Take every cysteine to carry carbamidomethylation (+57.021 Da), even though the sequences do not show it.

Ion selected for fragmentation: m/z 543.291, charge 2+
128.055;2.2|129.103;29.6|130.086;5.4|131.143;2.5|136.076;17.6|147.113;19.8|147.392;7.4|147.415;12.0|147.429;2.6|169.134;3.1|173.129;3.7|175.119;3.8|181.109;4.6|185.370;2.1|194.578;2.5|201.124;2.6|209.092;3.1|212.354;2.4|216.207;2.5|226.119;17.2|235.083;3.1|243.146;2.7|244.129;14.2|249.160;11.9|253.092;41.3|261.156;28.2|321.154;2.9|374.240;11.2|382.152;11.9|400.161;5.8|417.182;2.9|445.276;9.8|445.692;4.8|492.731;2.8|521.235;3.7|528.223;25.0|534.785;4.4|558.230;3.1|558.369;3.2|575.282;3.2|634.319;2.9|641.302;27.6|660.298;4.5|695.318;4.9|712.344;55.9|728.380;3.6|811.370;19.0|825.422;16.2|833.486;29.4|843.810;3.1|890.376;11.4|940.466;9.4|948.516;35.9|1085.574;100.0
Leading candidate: HDFQLALNK [99%]
Elemental formula: C49H76N14O14
Backbone bonds with an ion: 8 of 8
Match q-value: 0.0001
Neutral mass: 1084.567 Da
Identified fragments: parent (1085.574) | b6 (712.344) | b2 (253.092) | y8 (948.516) | y1-H2O (129.103) | y7 (833.486) | y2 (261.156) | b5 (641.302) | b4 (528.223) | y1 (147.113) | b7 (825.422) | y2-NH3 (244.129) | b3-H2O (382.152) | y3 (374.240) | y4 (445.276) | b3 (400.161) | y1-NH3 (130.086) | b6-NH3 (695.318) | parent-NH3++ (534.785) | y5 (558.369) | b2-H2O (235.083) | b5++ (321.154) | y2-H2O (243.146)

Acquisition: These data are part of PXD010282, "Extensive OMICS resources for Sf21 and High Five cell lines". Species in the dataset: Spodoptera frugiperda and Trichoplusia ni. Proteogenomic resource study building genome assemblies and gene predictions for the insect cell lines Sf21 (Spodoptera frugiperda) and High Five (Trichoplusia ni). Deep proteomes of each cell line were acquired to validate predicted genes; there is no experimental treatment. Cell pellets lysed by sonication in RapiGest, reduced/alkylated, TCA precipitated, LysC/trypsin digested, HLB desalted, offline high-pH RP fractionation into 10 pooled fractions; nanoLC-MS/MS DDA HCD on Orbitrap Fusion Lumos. Recorded for this sample: strain: High Five; material: cells; extract: tryptic peptides, high pH reversed-phase prefractionated; method: MaxQuant Andromeda peak list, HCD FTMS. The sample was digested using trypsin. Note that fragments of known charge are reported as if singly charged.